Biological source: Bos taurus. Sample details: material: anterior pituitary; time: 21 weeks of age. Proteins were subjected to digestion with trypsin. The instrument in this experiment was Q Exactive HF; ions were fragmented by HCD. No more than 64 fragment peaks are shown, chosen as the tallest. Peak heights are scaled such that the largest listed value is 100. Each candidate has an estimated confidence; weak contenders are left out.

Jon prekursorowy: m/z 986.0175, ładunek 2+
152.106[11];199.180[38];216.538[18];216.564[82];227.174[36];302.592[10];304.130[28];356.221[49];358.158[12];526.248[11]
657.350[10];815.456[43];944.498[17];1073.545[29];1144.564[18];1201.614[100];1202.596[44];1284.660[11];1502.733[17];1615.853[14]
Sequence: LLEIDSVGAEEPLETSLR (0.90)
Matched intensity: 60%
Cleavages seen: 8 of 17
Protein's organism: Bos taurus
Precursor neutral mass: 1970.020 Da
Annotated peaks:
mz,ion
199.180,a2
227.174,b2
356.221,b3
358.158,EID internal
815.456,y7
944.498,y8
1073.545,y9
1144.564,y10
1201.614,y11
1502.733,y14